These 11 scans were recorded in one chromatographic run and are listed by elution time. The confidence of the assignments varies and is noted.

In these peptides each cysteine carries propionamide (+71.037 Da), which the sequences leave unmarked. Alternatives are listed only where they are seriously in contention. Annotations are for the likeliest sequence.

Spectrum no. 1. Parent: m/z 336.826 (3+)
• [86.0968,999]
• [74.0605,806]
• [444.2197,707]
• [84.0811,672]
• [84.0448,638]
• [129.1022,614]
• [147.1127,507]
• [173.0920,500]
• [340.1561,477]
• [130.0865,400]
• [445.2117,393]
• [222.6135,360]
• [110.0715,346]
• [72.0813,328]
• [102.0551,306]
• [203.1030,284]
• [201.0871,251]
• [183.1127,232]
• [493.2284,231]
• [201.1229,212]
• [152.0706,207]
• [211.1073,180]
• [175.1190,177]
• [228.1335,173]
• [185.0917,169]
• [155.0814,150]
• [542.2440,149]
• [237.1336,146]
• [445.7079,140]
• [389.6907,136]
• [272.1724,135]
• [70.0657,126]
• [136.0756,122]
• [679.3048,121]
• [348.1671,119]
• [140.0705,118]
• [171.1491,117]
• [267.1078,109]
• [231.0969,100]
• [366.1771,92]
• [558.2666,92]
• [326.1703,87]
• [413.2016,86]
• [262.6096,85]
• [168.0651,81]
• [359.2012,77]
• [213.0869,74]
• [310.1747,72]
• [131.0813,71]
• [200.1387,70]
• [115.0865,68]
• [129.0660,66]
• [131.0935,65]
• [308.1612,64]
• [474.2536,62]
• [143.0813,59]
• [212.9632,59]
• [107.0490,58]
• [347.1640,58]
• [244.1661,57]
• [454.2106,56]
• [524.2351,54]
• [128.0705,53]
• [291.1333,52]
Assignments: no assignments
Putative peptide: not identified

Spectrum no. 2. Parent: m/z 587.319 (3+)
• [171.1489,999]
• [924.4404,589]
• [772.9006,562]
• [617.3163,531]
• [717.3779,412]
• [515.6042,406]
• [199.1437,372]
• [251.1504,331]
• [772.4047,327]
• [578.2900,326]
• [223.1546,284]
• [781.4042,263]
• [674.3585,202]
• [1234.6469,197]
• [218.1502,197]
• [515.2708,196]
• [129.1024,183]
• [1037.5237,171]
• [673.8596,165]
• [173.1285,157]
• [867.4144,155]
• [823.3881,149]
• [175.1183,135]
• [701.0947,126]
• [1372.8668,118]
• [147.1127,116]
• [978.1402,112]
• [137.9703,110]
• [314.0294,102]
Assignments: 171.1489 [a2], 772.9006 [y14-NH3++], 617.3163 [y11++], 717.3779 [y13++], 199.1437 [b2], 772.4047 [y14-H2O++], 781.4042 [y14++], 674.3585 [y12++ 13C], 218.1502 [y2], 129.1024 [y1-H2O], 673.8596 [y12++], 147.1127 [y1]
Putative peptide: VVQSISAQ(deam)QEKETIAK
Reliability: 0.45
Competing matches: VVQSISAQQ(deam)EKETIAK [0.40]
Taxon: Bos taurus

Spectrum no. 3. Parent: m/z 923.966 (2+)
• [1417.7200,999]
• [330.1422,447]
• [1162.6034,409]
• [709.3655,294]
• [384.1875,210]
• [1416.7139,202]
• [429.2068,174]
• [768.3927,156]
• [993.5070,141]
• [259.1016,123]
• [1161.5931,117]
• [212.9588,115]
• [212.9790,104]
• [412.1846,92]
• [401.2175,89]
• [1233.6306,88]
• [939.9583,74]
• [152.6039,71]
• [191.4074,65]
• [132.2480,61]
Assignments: 1417.7200 [y15 13C], 330.1422 [b4], 1162.6034 [y12 13C], 1416.7139 [y15], 429.2068 [b5], 768.3927 [y7], 993.5070 [y10], 259.1016 [b3], 1161.5931 [y12], 412.1846 [b5-NH3]
Putative peptide: SGNAVPSAPAPGAPPQSPSR picked at isotope +2
Reliability: 0.90
Backbone bonds with an ion: 6 of 19 | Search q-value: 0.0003 | Taxon: Bos taurus | Order taken from the database: S1-N3, P6-A8, P9-A10, P11-A13, P14-R20

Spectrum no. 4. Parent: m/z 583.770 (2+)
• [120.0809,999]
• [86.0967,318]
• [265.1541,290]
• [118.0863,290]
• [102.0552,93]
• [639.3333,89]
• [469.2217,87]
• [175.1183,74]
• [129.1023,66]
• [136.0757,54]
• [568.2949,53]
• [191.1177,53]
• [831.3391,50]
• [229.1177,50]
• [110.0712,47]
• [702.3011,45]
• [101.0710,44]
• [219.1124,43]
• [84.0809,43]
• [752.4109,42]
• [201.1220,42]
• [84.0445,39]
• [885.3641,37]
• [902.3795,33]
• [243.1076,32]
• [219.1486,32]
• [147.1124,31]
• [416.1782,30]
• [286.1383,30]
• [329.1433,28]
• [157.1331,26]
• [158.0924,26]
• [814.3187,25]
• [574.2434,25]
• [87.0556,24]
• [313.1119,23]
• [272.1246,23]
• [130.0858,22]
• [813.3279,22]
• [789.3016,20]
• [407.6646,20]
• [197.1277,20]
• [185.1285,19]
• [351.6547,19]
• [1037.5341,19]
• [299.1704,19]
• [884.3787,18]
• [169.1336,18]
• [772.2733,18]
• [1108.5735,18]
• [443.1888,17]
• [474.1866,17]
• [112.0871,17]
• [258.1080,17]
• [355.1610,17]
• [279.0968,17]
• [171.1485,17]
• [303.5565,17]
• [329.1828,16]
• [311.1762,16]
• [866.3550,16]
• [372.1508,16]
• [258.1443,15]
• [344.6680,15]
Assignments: 120.0809 [F immonium], 86.0967 [L/I immonium], 265.1541 [y2], 118.0863 [y1], 102.0552 [E immonium], 191.1177 [internal-AF-CO], 831.3391 [b8], 229.1177 [b2], 702.3011 [b7], 101.0710 [Q immonium], 219.1124 [internal-AF], 201.1220 [a2], 84.0445 [E-H2O immonium], 885.3641 [b9-NH3], 902.3795 [b9], 243.1076 [internal-NQ], 286.1383 [b3], 329.1433 [internal-QEA], 814.3187 [b8-NH3], 574.2434 [b6], 87.0556 [N immonium], 813.3279 [b8-H2O], 884.3787 [b9-H2O], 443.1888 [internal-NQEA], 258.1080 [internal-QE], 355.1610 [b4-H2O], 372.1508 [internal-NQE], 258.1443 [a3]
Putative peptide: LN(deam)GSSNQEAFV
Reliability: 0.98
Backbone bonds with an ion: 7 of 10 | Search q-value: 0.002 | Taxon: Bos taurus | Order taken from the database: L1-N2, S4-N6

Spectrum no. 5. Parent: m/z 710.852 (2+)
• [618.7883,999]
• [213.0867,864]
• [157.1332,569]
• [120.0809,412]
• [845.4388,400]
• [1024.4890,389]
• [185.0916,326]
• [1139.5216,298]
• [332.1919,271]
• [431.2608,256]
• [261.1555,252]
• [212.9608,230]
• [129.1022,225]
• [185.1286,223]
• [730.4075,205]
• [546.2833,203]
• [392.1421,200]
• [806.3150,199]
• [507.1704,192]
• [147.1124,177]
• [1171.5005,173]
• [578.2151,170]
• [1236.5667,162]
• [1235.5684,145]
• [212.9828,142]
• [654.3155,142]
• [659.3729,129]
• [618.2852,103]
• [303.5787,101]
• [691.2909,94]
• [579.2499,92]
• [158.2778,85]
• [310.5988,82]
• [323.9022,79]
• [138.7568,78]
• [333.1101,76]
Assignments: no assignments
Putative peptide: no reliable match

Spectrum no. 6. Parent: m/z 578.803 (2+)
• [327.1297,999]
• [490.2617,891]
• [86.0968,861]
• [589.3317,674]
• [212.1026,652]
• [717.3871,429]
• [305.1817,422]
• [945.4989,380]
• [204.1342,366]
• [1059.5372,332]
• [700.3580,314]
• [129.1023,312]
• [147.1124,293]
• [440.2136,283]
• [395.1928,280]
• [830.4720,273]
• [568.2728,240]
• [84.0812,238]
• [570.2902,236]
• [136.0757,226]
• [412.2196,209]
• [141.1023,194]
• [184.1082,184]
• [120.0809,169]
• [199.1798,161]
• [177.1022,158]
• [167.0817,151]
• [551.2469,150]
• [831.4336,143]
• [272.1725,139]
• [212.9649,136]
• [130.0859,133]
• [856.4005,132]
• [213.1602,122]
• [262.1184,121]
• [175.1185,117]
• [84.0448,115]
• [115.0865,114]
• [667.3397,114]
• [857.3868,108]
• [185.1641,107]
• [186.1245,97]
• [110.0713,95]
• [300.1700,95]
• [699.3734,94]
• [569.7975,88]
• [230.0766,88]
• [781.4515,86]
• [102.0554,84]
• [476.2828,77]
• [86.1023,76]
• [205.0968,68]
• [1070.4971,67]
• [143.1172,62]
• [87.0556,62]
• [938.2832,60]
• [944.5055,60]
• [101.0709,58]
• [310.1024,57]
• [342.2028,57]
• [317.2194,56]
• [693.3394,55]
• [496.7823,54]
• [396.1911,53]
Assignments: 327.1297 [b3], 490.2617 [y5], 86.0968 [L/I immonium], 589.3317 [y6], 212.1026 [b2], 717.3871 [y7], 305.1817 [y3], 945.4989 [y9], 204.1342 [y2], 1059.5372 [y10], 700.3580 [y7-NH3], 129.1023 [y1-H2O], 147.1124 [y1], 440.2136 [b4], 830.4720 [y8], 568.2728 [b5], 84.0812 [K-NH3 immonium], 570.2902 [precursor-NH3++], 412.2196 [a4], 184.1082 [a2], 551.2469 [b5-NH3], 130.0859 [y1-NH3], 84.0448 [Q-NH3 immonium], 667.3397 [b6], 186.1245 [y2-H2O], 699.3734 [y7-H2O], 569.7975 [precursor-H2O++], 230.0766 [internal-ND], 87.0556 [N immonium], 101.0709 [Q immonium], 310.1024 [b3-NH3]
Putative peptide: PNDLQVGQTGK
Reliability: 0.99
Backbone bonds with an ion: 9 of 10 | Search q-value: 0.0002 | Taxon: Bos taurus | Order taken from the database: G7-Q8

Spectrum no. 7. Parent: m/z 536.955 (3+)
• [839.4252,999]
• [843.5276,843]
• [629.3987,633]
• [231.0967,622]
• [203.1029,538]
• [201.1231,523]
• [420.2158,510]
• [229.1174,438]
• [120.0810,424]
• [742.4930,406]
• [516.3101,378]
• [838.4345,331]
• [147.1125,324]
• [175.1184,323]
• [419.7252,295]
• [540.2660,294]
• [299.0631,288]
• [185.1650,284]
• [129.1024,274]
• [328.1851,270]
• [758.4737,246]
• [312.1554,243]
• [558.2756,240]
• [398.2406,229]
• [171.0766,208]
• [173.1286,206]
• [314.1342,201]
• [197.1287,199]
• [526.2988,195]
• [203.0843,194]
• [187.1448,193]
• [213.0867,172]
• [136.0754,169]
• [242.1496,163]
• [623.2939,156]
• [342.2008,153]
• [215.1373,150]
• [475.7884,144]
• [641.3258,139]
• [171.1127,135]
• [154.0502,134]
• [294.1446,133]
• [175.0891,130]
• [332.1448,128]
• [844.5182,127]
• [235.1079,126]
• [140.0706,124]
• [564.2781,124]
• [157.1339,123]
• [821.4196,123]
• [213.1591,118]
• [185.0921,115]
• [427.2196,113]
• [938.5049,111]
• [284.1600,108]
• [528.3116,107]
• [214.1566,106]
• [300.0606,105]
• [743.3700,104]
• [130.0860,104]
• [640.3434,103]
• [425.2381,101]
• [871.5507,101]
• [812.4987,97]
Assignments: 839.4252 [y7], 231.0967 [b2], 203.1029 [a2], 420.2158 [y7++], 147.1125 [y1], 540.2660 [b5-H2O], 129.1024 [y1-H2O], 328.1851 [internal-VLD], 312.1554 [b3-H2O], 558.2756 [b5], 314.1342 [internal-PTD], 526.2988 [y4], 213.0867 [b2-H2O], 342.2008 [internal-LDI], 641.3258 [y5], 564.2781 [internal-PTDIH], 821.4196 [y7-H2O], 427.2196 [internal-PTDI], 938.5049 [y8], 130.0860 [y1-NH3], 640.3434 [y11++], 425.2381 [b4-H2O]
Putative peptide: ETVLDIVPTDIHQ(deam)K
Reliability: 0.95
Backbone bonds with an ion: 8 of 13 | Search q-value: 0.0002 | Taxon: Bos taurus | Order taken from the database: E1-T2, L4-D5, P8-T9, I11-Q13

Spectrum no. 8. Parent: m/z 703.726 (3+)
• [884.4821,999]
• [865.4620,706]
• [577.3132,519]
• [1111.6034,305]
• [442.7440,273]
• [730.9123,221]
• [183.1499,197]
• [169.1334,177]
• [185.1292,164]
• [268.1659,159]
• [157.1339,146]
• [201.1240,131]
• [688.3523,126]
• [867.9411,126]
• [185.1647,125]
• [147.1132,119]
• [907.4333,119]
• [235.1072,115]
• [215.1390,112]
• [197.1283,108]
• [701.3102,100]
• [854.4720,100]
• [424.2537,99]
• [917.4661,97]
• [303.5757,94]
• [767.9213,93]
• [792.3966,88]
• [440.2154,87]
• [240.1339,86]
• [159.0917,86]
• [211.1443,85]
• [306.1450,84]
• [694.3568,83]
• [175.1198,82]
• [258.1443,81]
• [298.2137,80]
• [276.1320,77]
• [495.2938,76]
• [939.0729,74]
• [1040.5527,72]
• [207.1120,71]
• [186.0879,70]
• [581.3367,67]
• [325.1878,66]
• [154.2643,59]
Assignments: 884.4821 [b8], 1111.6034 [b10], 442.7440 [y8++], 185.1292 [b2], 157.1339 [a2], 147.1132 [y1], 440.2154 [internal-PVDQ], 258.1443 [y2-NH3], 298.2137 [b3]
Putative peptide: AILLQEESNLIPVDQLGQK picked at isotope +1
Reliability: 0.90
Backbone bonds with an ion: 6 of 18 | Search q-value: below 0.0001 | Taxon: Bos taurus | Order taken from the database: A1-I2, L4-S8, N9-L10, P12-Q18

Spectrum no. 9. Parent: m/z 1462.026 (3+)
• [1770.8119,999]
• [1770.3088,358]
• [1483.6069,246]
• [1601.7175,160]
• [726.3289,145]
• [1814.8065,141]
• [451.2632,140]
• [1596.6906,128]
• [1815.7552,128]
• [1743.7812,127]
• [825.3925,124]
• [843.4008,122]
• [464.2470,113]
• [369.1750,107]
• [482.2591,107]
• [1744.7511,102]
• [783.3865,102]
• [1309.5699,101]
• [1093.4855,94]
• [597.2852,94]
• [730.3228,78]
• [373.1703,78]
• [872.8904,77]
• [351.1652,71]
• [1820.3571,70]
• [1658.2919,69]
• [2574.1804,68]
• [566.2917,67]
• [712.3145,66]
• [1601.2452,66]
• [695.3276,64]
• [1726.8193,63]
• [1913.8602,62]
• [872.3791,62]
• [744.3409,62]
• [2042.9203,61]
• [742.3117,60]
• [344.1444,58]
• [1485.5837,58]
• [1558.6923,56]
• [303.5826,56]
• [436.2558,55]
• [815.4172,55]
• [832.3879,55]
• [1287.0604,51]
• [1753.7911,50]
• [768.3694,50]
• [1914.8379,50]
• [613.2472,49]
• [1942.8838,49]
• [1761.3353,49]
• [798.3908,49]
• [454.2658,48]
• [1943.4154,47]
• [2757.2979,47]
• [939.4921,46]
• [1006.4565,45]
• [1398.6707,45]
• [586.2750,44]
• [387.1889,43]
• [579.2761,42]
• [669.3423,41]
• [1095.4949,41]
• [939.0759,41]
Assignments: 1770.8119 [y31++ 13C], 1770.3088 [y31++], 1483.6069 [y12], 726.3289 [b7-H2O], 1814.8065 [y15], 451.2632 [y3], 1596.6906 [y13], 1743.7812 [y14], 825.3925 [b8-H2O], 843.4008 [b8], 369.1750 [b4-H2O], 482.2591 [b5-H2O], 1309.5699 [y11], 1093.4855 [y9], 597.2852 [b6-H2O], 373.1703 [internal-GSID], 566.2917 [y4], 1601.2452 [y28++], 695.3276 [y5], 1913.8602 [y16], 872.3791 [y14++], 744.3409 [b7], 2042.9203 [y17], 742.3117 [y12++], 344.1444 [internal-DEV], 815.4172 [a8], 832.3879 [y6], 1287.0604 [y22++], 1761.3353 [y31-H2O++], 2757.2979 [y24], 1006.4565 [y8], 387.1889 [b4]
Putative peptide: ELGSIDEVPQISLEDALSSQEVEVAFICSESSSHEDYIR picked at isotope +2
Reliability: 0.65
Competing matches: ELGSIDEVPQISLEDALSSQ(deam)EVEVAFICSESSSHEDYIR picked at isotope +1 [0.20]; ELGSIDEVPQ(deam)ISLEDALSSQEVEVAFICSESSSHEDYIR picked at isotope +1 [0.10]
Taxon: Bos taurus

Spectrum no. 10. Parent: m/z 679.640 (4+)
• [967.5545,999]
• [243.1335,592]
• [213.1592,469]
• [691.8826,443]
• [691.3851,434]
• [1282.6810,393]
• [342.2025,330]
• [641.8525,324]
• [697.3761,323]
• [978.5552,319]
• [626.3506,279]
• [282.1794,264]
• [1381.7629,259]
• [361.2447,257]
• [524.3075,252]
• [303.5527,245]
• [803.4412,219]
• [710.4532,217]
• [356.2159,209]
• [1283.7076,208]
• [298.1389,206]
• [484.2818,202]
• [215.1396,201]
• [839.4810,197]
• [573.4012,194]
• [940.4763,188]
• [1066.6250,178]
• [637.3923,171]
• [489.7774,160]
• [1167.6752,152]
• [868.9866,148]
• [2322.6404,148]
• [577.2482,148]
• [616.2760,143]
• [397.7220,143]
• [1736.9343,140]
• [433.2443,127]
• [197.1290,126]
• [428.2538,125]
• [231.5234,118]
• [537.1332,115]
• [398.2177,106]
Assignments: 967.5545 [y9], 243.1335 [internal-IE], 213.1592 [b2], 691.8826 [y13++ 13C], 691.3851 [y13++], 1282.6810 [y12], 342.2025 [b3], 641.8525 [y12++], 697.3761 [b7], 978.5552 [b10], 626.3506 [b6], 282.1794 [internal-PAL], 1381.7629 [y13], 361.2447 [y3], 524.3075 [internal-PALLE], 803.4412 [y15-H2O++], 710.4532 [y6], 356.2159 [y10+++], 484.2818 [y9++], 215.1396 [internal-TL], 573.4012 [y5], 1066.6250 [y10], 637.3923 [internal-PALLEI], 1167.6752 [y11], 868.9866 [y16++], 197.1290 [internal-TL-H2O]
Putative peptide: VIEVNAAPALLEIVDTVGAEHLVTLK picked at isotope +1
Reliability: 0.99
Backbone bonds with an ion: 13 of 25 | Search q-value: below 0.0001 | Order taken from the database: V1-I2, V4-A6, P8-L10, L11-I13, G18-E20, L22-V23, T24-K26

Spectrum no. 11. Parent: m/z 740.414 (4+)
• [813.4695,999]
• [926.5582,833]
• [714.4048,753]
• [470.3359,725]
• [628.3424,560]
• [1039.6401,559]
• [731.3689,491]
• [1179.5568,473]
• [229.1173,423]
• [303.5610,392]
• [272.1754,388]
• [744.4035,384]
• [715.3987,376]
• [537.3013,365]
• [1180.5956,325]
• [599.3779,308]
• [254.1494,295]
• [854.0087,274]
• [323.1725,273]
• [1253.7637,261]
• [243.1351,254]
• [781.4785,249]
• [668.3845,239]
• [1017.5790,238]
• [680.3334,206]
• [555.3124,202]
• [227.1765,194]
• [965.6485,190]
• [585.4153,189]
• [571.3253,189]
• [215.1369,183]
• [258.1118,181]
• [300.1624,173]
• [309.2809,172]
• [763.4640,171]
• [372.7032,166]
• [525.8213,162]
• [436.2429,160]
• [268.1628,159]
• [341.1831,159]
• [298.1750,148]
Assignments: 813.4695 [y7], 926.5582 [y8], 714.4048 [y6], 470.3359 [y4], 1039.6401 [y9], 599.3779 [y5], 254.1494 [internal-PGV], 854.0087 [y16++], 1253.7637 [y11], 555.3124 [internal-PGVSLT], 571.3253 [b6-H2O], 341.1831 [internal-PGVS]
Putative peptide: ALVGTFMSALEMPGVSLTLLLVDEPLLK picked at isotope +1
Reliability: 0.90
Backbone bonds with an ion: 8 of 27 | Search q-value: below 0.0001 | Taxon: Bos taurus | Order taken from the database: A1-M12, P13-L17, T18-L19, P25-K28

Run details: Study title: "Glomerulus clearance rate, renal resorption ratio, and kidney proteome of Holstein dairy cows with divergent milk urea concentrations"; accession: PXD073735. The analysed material came from Bos taurus. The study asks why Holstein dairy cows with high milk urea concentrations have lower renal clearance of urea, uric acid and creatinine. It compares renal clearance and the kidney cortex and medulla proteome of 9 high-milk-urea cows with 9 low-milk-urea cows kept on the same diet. Conditions of this sample: strain: German Holstein; material: kidney cortex and medulla; medium: total mixed ration, 15% crude protein. Proteins were digested with trypsin. Instrument: Q Exactive HF.